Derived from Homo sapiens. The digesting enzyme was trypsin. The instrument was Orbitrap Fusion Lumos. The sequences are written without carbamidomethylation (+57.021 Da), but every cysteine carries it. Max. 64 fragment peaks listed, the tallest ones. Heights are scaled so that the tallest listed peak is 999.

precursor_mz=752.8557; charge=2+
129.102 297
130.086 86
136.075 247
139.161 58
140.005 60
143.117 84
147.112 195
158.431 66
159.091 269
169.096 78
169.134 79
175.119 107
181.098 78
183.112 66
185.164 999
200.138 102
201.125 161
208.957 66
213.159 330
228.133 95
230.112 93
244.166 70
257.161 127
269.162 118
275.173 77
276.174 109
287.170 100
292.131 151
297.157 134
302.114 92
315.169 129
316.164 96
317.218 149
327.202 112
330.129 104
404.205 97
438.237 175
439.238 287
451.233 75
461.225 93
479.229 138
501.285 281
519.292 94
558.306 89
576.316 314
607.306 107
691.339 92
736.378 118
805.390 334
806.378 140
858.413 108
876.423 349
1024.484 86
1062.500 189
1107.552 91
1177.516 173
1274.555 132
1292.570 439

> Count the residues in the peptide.
13 amino acid residues.

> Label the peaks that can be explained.
a2 = 185.164 | y11 = 1292.570 | y8 = 876.423 | y7 = 805.390 | b2 = 213.159 | y5 = 576.316 | y1-H2O = 129.102 | y4-H2O = 501.285 | Imm-W = 159.091 | y1 = 147.112 | y9 = 1062.500 | y10 = 1177.516 | y3 = 317.218 | y11-H2O = 1274.555 | y8-H2O = 858.413 | VDD internal = 330.129 | y4 = 519.292 | y6 = 691.339 | DW internal = 302.114 | y1-NH3 = 130.086

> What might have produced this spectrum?
IVDDWANDGW[+15.9949]GLK (90%)

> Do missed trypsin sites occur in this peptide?
No, none.

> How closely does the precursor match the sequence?
With a calculated m/z of 752.8570, the error comes to -1.7 ppm.

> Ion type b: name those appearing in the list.
b2.